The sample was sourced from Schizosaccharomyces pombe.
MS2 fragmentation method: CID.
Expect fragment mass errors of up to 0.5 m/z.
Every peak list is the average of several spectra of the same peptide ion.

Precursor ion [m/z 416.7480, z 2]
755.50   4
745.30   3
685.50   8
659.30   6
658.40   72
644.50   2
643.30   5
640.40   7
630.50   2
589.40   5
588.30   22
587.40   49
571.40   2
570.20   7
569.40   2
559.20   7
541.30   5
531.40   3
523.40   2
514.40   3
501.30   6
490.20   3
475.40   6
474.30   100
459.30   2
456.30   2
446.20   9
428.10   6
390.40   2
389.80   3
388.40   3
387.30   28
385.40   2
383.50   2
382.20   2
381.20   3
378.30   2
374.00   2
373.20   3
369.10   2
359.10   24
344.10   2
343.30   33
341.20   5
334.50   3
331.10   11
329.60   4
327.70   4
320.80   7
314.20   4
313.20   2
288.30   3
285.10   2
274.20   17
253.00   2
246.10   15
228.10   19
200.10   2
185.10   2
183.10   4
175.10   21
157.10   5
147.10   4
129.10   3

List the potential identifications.
SSALSLVR
Posterior probability: 0.99

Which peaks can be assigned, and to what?
147.10 a2 | 175.10 b2 or y1 | 228.10 b3-H2O | 246.10 b3 | 274.20 y2 | 331.10 a4 | 341.20 b4-H2O | 359.10 b4 | 387.30 y3 | 388.40 y3 isotope | 446.20 b5 | 456.30 y4-H2O | 474.30 y4 | 475.40 y4 isotope | 541.30 b6-H2O | 569.40 y5-H2O | 587.40 y5 | 588.30 y5 isotope | 658.40 y6 | 659.30 y6 isotope

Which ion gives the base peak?
Identity of m/z 474.30: y4 - the last 4 residues (SLVR), charge 1+.

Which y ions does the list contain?
y2, y3, y4, y5 and y6.

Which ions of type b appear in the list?
b3, b4 and b5.

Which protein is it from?
Biotin synthase (bio2, O59778), residues 13 to 20.